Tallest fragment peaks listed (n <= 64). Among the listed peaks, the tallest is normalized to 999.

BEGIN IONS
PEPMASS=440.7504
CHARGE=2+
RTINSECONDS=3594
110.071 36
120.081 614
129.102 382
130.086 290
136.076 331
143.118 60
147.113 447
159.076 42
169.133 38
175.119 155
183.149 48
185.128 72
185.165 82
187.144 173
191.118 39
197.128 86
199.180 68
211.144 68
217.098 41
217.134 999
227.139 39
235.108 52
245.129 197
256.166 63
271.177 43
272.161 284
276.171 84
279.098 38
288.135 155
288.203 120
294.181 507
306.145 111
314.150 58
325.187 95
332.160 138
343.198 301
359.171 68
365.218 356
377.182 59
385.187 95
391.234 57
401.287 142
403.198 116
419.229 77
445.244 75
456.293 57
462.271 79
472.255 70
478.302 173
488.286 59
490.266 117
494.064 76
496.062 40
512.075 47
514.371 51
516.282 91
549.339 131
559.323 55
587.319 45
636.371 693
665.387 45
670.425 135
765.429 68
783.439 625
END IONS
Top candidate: PFSALAFK [secure]
PTMs: none | Formula: C44H65N9O10 | Calculated monoisotopic mass: 879.4854 Da | Share of listed intensity explained: 74% | Bonds covered: 7 of 7 | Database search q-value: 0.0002 | From protein: Elongation factor G (fusA, A0A857DG05) | Cleavage: one end was not made by the enzyme | Order not fixed by the main ion series: none
What each peak is: 120.08 is immonium F | 129.10 is y1-18 | 130.09 is y1-17 | 147.11 is y1 | 159.08 is int. SA | 185.13 is int. AL | 217.10 is int. FS-18 | 217.13 is a2 | 235.11 is int. FS | 245.13 is b2 | 256.17 is int. ALA | 272.16 is int. SAL | 276.17 is y2-18 | 288.14 is int. FSA-18 | 294.18 is y2 | 306.15 is int. FSA | 314.15 is b3-18 | 332.16 is b3 | 343.20 is int. SALA | 365.22 is y3 | 385.19 is b4-18 | 403.20 is b4 | 419.23 is int. FSAL | 478.30 is y4 | 488.29 is a5 | 516.28 is b5 | 549.34 is y5 | 559.32 is a6 | 587.32 is b6 | 636.37 is y6 | 765.43 is y7-18 | 783.44 is y7

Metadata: Enzyme: trypsin. Setup: Orbitrap Exploris 480, HCD.